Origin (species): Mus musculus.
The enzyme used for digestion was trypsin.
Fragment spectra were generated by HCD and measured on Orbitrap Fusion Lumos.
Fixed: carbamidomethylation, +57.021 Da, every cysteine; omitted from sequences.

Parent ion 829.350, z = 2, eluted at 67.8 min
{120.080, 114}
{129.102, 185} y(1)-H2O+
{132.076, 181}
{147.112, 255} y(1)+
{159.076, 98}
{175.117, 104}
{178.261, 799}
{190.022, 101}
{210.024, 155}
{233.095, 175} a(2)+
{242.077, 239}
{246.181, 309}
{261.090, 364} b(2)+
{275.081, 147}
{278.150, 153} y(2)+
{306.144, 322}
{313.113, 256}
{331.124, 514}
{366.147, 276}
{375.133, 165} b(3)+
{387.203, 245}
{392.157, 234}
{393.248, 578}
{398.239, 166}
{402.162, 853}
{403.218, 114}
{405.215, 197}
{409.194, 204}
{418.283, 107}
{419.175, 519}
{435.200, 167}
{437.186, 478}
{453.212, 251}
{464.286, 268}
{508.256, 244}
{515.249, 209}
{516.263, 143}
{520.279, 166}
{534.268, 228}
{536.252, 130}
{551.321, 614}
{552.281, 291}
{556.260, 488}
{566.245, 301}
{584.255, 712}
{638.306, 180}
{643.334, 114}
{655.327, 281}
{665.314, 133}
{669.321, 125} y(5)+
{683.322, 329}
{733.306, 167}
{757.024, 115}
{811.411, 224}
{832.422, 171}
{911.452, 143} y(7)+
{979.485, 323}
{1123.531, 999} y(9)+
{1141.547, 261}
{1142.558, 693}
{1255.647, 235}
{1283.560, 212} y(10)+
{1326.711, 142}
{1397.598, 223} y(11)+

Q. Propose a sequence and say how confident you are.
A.
  MENCPDELYDIMK (prob. 0.99)